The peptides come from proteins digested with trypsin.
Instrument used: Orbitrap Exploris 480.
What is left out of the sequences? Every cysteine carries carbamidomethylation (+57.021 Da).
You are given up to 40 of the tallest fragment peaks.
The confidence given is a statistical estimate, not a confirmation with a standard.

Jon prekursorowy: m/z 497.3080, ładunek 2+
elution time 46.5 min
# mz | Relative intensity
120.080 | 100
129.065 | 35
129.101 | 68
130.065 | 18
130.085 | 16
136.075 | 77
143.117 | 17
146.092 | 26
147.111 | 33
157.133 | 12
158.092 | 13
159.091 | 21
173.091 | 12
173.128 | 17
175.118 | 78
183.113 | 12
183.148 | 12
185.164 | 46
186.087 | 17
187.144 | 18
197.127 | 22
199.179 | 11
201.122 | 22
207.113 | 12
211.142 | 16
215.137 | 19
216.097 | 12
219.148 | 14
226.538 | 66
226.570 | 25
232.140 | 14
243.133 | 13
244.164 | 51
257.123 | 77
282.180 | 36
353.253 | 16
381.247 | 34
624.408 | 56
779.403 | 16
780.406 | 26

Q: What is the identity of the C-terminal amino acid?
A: Residue: lysine (K).

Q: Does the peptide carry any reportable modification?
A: No reportable modification.

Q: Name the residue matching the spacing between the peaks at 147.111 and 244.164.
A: The match is proline (P): gap 97.053, residue mass 97.053.

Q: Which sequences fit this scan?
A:
  AGQIPLAVPK (confidence 98%)

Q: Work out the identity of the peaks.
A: 129.065 [b(2)] | 129.101 [y(1)-H2O] | 130.085 [y(1)-NH3] | 147.111 [y(1)] | 244.164 [y(2)] | 257.123 [b(3)] | 282.180 [internal-PLA] | 381.247 [internal-PLAV] | 624.408 [y(6)]